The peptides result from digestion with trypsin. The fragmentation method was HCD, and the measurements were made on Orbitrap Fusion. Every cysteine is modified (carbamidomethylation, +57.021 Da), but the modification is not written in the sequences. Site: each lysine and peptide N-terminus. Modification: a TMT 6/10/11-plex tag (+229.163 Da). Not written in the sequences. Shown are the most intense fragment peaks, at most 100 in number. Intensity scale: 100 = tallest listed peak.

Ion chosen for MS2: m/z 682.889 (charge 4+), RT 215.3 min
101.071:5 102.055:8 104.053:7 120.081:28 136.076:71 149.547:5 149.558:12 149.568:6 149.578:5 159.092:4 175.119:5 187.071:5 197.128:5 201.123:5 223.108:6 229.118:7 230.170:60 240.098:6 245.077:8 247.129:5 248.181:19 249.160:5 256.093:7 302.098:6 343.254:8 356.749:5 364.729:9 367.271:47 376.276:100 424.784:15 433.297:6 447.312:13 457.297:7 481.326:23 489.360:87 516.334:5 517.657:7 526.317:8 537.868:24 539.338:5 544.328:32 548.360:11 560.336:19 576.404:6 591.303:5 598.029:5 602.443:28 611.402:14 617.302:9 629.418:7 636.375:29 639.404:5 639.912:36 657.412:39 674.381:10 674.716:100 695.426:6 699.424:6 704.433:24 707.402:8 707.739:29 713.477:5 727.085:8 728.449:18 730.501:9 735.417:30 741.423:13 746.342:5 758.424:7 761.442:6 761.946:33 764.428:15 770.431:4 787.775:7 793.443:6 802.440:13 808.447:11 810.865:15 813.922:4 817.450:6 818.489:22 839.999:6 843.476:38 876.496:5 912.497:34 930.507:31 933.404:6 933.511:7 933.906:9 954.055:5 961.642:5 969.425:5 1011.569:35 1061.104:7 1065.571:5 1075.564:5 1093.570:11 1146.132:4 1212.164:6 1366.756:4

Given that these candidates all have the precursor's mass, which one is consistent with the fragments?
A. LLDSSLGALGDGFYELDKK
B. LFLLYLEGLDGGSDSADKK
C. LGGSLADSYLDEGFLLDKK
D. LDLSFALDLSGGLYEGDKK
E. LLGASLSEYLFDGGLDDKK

It's C: LGGSLADSYLDEGFLLDKK. Matching the b and y ions to the spectrum gives 6 for A, 4 for B, 19 for C, 5 for D and 4 for E.

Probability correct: 99%
Peaks accounted for:
376.276 → y1+ +K
367.271 → y2++ +K
424.784 → y3++ +D
961.642 → y4+ +L
481.326 → y4++
537.868 → y5++ +L
611.402 → y6++ +F
639.912 → y7++ +G
704.433 → y8++ +E
761.946 → y9++ +D
818.489 → y10++ +L
343.254 → b1+ +L
457.297 → b3+ +GG
544.328 → b4+ +S
657.412 → b5+ +L
728.449 → b6+ +A
843.476 → b7+ +D
930.507 → b8+ +S
1093.570 → b9+ +Y
695.426 → y8-H2O++
526.317 → b4-H2O+
639.404 → b5-H2O+
912.497 → b8-H2O+
1075.564 → b9-H2O+
516.334 → a4+
629.418 → a5+
1065.571 → a9+
187.071 → int(AD)
201.123 → int(SL)
229.118 → int(LD)
245.077 → int(DE)
302.098 → int(DEG)
102.055 → E immonium
120.081 → F immonium
136.076 → Y immonium
230.170 → intact tag